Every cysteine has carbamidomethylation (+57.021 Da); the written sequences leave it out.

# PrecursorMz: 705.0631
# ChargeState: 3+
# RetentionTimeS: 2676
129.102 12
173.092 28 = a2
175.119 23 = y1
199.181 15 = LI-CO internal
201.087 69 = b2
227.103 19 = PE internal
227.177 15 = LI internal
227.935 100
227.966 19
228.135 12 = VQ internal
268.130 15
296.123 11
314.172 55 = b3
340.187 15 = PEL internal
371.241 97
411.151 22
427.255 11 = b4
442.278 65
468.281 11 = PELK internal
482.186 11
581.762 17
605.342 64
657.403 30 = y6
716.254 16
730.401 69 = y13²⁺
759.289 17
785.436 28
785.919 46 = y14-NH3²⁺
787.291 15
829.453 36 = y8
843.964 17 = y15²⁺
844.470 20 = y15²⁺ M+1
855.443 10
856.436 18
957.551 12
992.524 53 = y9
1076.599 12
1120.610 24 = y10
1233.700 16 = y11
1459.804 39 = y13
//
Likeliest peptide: AELIVQPELKYGDGIQLAR
Certainty: confident
Other possibilities: none close
Elemental formula: C95H157N25O29
Precursor mass error: +4.5 ppm
Matched intensity: 53%
Observed mass: 2112.167 Da
Residues whose order the peaks leave open: A1-E2, V5-Q6, P7-E8, G12-D13, G14-A18

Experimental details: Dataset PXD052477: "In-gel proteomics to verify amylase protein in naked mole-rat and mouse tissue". The study's record names Mus musculus and Heterocephalus glaber. Recorded for this sample: extract: in-gel tryptic digest. The enzyme used for digestion was trypsin. MS instrument: Orbitrap Exploris 480 | fragmentation: HCD.